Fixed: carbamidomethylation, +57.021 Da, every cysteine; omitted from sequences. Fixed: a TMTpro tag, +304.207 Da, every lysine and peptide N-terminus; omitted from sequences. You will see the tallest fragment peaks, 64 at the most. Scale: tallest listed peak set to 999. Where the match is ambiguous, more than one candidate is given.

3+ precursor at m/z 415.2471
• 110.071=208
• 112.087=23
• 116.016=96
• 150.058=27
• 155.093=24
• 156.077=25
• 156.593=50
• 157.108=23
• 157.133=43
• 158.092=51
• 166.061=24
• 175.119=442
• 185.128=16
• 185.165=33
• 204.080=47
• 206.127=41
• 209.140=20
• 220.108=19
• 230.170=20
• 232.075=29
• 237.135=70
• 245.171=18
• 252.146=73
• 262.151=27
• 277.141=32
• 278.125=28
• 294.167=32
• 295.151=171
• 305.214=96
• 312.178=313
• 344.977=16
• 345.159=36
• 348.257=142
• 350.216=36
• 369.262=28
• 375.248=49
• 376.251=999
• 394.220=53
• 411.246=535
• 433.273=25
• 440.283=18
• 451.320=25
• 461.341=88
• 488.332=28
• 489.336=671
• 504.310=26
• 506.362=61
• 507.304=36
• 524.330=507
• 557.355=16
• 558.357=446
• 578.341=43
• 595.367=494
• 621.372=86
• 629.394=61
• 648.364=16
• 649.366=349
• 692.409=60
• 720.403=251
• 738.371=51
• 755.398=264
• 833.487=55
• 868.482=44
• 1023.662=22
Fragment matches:
175.119  y_1
312.178  y_2
156.593  y_2^2
411.246  y_3
206.127  y_3^2
524.330  y_4
595.367  y_5
755.398  y_6
868.482  y_7
376.251  b_1
489.336  b_2
649.366  b_3
720.403  b_4
833.487  b_5
157.108  y_1-H2O
158.092  y_1-NH3
294.167  y_2-H2O
295.151  y_2-NH3
394.220  y_3-NH3
507.304  y_4-NH3
578.341  y_5-NH3
738.371  y_6-NH3
348.257  a_1
461.341  a_2
621.372  a_3
692.409  a_4
157.133  int AL-CO
185.128  int AL
204.080  int CA-CO
209.140  int VH-CO
232.075  int CA
237.135  int VH
345.159  int LCA
350.216  int LVH
110.071  imm(H)
112.087  imm(R-NH3)
305.214  tag ion
Assignment: ALCALVHR
Certainty: firm
Other contenders: nothing close
PTMs: only the fixed ones; Mass error: +0.3 ppm; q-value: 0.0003; Protein match: [F-actin]-monooxygenase MICAL1 (Mical1, D3ZBP4); Species: Rattus norvegicus; Measured neutral mass: 1242.719 Da; Order not shown by the fragments: none

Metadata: This one is from Rattus norvegicus. Sample details: material: hippocampus; time: young adult (8 weeks old at start); tmt mix: ethanol gavage and water gavage rats; fraction: 15. Protease: trypsin. Instrument for these spectra: Q Exactive HF.